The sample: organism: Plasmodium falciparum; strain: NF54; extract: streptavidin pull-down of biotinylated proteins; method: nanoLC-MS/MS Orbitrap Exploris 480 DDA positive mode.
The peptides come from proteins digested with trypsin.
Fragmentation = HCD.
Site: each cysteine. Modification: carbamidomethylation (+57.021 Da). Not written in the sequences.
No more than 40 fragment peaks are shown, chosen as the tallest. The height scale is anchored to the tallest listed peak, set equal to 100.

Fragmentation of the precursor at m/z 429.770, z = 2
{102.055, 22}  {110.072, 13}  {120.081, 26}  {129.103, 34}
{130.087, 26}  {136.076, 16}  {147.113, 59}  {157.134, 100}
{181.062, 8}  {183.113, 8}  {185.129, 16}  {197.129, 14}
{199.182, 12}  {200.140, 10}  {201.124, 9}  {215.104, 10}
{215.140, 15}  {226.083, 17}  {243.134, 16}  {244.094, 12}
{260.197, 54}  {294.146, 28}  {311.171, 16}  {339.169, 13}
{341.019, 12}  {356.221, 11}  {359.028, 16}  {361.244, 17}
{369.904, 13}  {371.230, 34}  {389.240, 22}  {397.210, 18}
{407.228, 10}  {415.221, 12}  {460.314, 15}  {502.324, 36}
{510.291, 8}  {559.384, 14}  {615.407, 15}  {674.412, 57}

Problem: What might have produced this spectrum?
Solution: ALDVVTIK
Posterior probability: 99%
Competing matches: none found

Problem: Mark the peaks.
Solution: a2 at 157.134; y1 at 147.113; y6 at 674.412; y2 at 260.197; y1-H2O at 129.103; y1-NH3 at 130.087; y3 at 361.244; b2 at 185.129; internal TI at 215.140; y4 at 460.314; internal TI-H2O at 197.129; y5 at 559.384; internal DVVT at 415.221; internal DV at 215.104; internal VT at 201.124; internal VT-H2O at 183.113

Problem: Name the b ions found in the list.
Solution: b2.

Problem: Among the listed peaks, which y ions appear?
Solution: y1, y2, y3, y4, y5 and y6.

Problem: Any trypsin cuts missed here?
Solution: There are none.

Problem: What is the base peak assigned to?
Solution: m/z 157.134: a2, the first 2 residues (AL), charge 1+, minus CO.